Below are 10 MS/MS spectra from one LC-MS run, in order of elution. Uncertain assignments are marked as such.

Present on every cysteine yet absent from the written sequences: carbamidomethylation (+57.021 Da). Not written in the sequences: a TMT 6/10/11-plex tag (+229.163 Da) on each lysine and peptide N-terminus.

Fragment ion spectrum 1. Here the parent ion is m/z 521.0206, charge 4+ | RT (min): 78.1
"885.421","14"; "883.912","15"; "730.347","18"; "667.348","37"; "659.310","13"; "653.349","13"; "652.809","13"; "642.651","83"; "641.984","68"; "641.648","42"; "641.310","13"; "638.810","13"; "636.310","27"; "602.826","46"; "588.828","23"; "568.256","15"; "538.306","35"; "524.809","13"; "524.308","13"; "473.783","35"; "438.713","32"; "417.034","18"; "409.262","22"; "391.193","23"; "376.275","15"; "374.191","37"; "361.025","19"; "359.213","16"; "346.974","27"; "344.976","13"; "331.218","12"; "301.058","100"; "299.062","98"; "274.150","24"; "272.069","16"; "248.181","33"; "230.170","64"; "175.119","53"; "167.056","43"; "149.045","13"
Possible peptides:
* ETKEEEEAERSER isolated at M+1	99%
Backbone bonds with an ion: 9 of 12
Explained peaks: 175.119 -> y1, 391.193 -> y3, 274.150 -> y4++, 374.191 -> y6++, 438.713 -> y7++, 359.213 -> b1, 409.262 -> b3++, 473.783 -> b4++, 538.306 -> b5++, 602.826 -> b6++, 667.348 -> b7++, 659.310 -> y5-NH3, 730.347 -> y6-NH3, 331.218 -> a1, 230.170 -> tag ion

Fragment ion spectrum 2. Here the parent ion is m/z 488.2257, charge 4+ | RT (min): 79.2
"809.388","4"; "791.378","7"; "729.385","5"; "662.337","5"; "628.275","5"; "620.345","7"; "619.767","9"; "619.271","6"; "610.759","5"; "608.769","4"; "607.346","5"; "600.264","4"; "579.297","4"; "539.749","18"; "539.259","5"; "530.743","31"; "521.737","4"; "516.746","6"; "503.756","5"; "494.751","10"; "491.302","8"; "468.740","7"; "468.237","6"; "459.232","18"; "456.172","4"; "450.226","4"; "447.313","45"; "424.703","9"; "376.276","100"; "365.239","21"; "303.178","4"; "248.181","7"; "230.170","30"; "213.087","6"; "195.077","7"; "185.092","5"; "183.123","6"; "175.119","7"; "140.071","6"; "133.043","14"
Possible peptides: unassigned

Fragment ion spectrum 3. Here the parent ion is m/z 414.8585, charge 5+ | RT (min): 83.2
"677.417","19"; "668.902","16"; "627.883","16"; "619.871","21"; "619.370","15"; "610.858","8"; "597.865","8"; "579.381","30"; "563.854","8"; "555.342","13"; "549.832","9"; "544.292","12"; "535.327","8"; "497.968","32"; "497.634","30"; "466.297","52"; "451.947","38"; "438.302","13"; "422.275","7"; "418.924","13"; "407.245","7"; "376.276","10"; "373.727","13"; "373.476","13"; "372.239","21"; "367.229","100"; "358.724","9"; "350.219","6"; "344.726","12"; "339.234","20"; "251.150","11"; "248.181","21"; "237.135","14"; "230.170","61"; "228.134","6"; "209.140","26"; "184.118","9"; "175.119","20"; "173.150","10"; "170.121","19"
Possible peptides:
* HVLHVQLNRPNKR isolated at M+1	99%
Backbone bonds with an ion: 8 of 12
Explained peaks: 175.119 -> y1, 372.239 -> y4++, 563.854 -> y7++, 627.883 -> y8++, 418.924 -> y8+++, 677.417 -> y9++, 451.947 -> y9+++, 497.634 -> y10+++, 535.327 -> y11+++, 367.229 -> b1, 184.118 -> b1++, 466.297 -> b2, 579.381 -> b3, 358.724 -> b4++, 555.342 -> y7-NH3++, 619.370 -> y8-NH3++, 668.902 -> y9-NH3++, 339.234 -> a1, 438.302 -> a2, 209.140 -> HV-CO internal, 228.134 -> VQ internal, 237.135 -> HV internal, 251.150 -> LH internal, 350.219 -> VLH internal, 230.170 -> tag ion, 497.968 -> y10+++ iso1, 619.871 -> y8-NH3++ iso1

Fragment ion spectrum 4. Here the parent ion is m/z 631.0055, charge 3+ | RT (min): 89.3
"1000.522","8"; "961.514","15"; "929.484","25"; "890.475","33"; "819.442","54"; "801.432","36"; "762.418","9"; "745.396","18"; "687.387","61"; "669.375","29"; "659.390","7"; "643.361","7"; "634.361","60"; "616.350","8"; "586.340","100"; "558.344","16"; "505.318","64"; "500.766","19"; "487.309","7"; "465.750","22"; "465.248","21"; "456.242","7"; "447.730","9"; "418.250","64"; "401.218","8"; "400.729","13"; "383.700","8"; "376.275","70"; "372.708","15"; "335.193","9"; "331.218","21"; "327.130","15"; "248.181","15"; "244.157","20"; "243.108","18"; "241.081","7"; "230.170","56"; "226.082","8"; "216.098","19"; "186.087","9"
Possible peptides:
* TSPATNQAAGQEEK isolated at M+1	99%
Backbone bonds with an ion: 12 of 13
Explained peaks: 376.275 -> y1, 505.318 -> y2, 634.361 -> y3, 762.418 -> y4, 819.442 -> y5, 890.475 -> y6, 961.514 -> y7, 331.218 -> b1, 418.250 -> b2, 586.340 -> b4, 687.387 -> b5, 801.432 -> b6, 929.484 -> b7, 1000.522 -> b8, 244.157 -> y2-H2O++, 616.350 -> y3-H2O, 745.396 -> y4-NH3, 372.708 -> y4-H2O++, 401.218 -> y5-H2O++, 669.375 -> b5-H2O, 487.309 -> a3, 558.344 -> a4, 659.390 -> a5, 186.087 -> GQ internal, 216.098 -> TN internal, 243.108 -> NQ internal, 230.170 -> tag ion

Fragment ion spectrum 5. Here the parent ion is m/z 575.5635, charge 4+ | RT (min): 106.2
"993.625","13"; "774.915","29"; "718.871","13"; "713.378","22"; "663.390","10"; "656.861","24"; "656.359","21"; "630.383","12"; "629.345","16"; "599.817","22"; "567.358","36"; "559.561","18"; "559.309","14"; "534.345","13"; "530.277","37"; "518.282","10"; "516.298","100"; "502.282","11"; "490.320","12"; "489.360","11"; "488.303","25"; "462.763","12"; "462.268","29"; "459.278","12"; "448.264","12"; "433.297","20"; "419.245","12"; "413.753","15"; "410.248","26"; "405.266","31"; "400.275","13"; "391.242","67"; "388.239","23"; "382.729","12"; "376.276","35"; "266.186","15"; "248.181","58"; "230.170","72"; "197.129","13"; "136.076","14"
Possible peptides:
* TGQPM[+15.9949]INLYTDRETGK isolated at M+1	50%
* TGQP[+15.9949]MINLYTDRETGK isolated at M+1	40%
Explained peaks, taking the likeliest candidate: 376.276 -> y1, 433.297 -> y2, 534.345 -> y3, 663.390 -> y4, 410.248 -> y5++, 518.282 -> y7++, 599.817 -> y8++, 656.359 -> y9++, 713.378 -> y10++, 388.239 -> b2, 516.298 -> b3, 488.303 -> a3, 559.309 -> precursor-CH4SO++++, 136.076 -> imm(Y), 230.170 -> tag ion, 559.561 -> precursor-CH4SO++++ iso1, 656.861 -> y9++ iso1

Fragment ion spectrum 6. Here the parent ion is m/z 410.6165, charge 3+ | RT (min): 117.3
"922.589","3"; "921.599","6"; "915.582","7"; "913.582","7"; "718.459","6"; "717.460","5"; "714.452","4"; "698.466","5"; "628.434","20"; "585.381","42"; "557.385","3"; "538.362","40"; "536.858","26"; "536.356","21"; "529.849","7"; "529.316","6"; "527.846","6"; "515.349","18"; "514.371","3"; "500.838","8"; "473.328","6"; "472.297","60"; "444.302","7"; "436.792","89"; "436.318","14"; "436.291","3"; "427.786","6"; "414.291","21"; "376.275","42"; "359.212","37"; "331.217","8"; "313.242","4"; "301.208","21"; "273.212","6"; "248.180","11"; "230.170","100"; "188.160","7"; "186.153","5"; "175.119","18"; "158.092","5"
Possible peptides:
* TLLASILLR isolated at M+1	55%
Explained peaks: 175.119 -> y1, 514.371 -> y4, 301.208 -> y5++, 331.217 -> b1, 444.302 -> b2, 557.385 -> b3, 158.092 -> y1-NH3, 230.170 -> tag ion

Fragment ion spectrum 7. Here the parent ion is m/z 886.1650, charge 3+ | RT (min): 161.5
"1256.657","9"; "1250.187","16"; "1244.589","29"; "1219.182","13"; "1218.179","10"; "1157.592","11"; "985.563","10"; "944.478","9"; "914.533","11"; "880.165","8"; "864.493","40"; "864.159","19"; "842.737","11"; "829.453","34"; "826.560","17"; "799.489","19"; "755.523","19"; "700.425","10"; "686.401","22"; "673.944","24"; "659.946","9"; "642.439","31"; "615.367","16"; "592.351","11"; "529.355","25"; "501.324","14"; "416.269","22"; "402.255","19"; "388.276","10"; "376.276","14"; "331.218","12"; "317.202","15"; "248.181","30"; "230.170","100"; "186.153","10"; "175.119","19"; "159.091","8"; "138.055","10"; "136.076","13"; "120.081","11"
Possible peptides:
* TAVNALWGKVNVDAVGGEALGR isolated at M+1	80%
* TAVNALWGKVN[+0.9840]VDAVGGEALGR	5%
Explained peaks, taking the likeliest candidate: 175.119 -> y1, 829.453 -> y9, 944.478 -> y10, 1157.592 -> y12, 1256.657 -> y13, 331.218 -> b1, 402.255 -> b2, 501.324 -> b3, 615.367 -> b4, 686.401 -> b5, 799.489 -> b6, 985.563 -> b7, 700.425 -> b9++, 880.165 -> precursor-NH3+++, 159.091 -> imm(W), 230.170 -> tag ion

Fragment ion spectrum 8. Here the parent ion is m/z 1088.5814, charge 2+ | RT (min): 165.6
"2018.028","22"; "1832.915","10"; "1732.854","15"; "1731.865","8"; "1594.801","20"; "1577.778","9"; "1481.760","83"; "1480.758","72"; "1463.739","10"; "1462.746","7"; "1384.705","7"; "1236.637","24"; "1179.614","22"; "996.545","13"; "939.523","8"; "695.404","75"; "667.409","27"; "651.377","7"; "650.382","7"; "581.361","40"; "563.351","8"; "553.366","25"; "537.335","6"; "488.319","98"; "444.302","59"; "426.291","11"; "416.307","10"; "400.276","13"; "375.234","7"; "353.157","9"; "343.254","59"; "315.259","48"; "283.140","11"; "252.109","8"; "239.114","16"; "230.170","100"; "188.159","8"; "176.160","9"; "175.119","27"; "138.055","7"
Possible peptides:
* ITHNPFGPGQFFDLSIR isolated at M+1	99%
Backbone bonds with an ion: 9 of 16
Explained peaks: 175.119 -> y1, 375.234 -> y3, 488.319 -> y4, 1179.614 -> y10, 1236.637 -> y11, 1480.758 -> y13, 1594.801 -> y14, 1731.865 -> y15, 1832.915 -> y16, 343.254 -> b1, 444.302 -> b2, 581.361 -> b3, 695.404 -> b4, 939.523 -> b6, 996.545 -> b7, 1462.746 -> y13-H2O, 1463.739 -> y13-NH3, 1577.778 -> y14-NH3, 426.291 -> b2-H2O, 563.351 -> b3-H2O, 315.259 -> a1, 416.307 -> a2, 553.366 -> a3, 667.409 -> a4, 239.114 -> TH internal, 252.109 -> HN internal, 283.140 -> PGQ internal, 353.157 -> THN internal, 230.170 -> tag ion, 1481.760 -> y13 iso1

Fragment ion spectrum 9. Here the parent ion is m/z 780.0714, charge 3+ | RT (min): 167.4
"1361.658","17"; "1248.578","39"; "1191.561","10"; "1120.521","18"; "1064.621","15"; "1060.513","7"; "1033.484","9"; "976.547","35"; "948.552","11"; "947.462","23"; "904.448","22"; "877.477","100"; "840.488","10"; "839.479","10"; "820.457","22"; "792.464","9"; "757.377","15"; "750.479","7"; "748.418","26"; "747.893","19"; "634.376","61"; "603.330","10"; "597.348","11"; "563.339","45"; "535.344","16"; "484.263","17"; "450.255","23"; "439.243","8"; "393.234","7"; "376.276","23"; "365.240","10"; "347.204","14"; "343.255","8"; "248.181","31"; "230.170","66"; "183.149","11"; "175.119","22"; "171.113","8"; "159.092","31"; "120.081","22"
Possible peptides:
* YGIAWGVLGASEFCLHTAR isolated at M+1	99%
Backbone bonds with an ion: 17 of 18
Explained peaks: 175.119 -> y1, 347.204 -> y3, 484.263 -> y4, 597.348 -> y5, 757.377 -> y6, 904.448 -> y7, 1033.484 -> y8, 1120.521 -> y9, 1191.561 -> y10, 1248.578 -> y11, 1361.658 -> y12, 393.234 -> b1, 450.255 -> b2, 563.339 -> b3, 634.376 -> b4, 820.457 -> b5, 877.477 -> b6, 976.547 -> b7, 365.240 -> a1, 535.344 -> a3, 792.464 -> a5, 948.552 -> a7, 171.113 -> GI internal, 120.081 -> imm(F), 159.092 -> imm(W), 230.170 -> tag ion

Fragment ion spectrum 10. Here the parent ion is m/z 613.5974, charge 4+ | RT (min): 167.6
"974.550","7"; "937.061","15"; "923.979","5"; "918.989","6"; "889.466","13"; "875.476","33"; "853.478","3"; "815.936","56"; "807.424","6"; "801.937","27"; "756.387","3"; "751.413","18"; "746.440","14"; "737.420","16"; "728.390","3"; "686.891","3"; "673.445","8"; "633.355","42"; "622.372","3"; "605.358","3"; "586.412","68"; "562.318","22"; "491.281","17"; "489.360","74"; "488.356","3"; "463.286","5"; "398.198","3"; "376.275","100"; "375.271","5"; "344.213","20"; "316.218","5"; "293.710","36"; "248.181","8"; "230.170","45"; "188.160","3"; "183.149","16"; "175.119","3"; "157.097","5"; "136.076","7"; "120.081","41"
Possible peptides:
* NFAALEVLREEEFSPLK isolated at M+1	99%
Backbone bonds with an ion: 15 of 16
Explained peaks: 376.275 -> y1, 489.360 -> y2, 586.412 -> y3, 293.710 -> y3++, 673.445 -> y4, 344.213 -> b1, 491.281 -> b2, 562.318 -> b3, 633.355 -> b4, 746.440 -> b5, 875.476 -> b6, 974.550 -> b7, 622.372 -> b9++, 686.891 -> b10++, 751.413 -> b11++, 815.936 -> b12++, 889.466 -> b13++, 807.424 -> b12-NH3++, 923.979 -> b14-H2O++, 316.218 -> a1, 463.286 -> a2, 605.358 -> a4, 120.081 -> imm(F), 230.170 -> tag ion

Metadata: The sample is from Homo sapiens. Sample details: material: lung tissue; clinical group: never-smoker lung adenocarcinoma without EGFR or ALK alteration; extract: tryptic peptides, high-pH reversed-phase fraction, global proteome; fraction: 22. Cleavage enzyme: trypsin. Spectra were acquired by HCD fragmentation; the instrument was Q Exactive.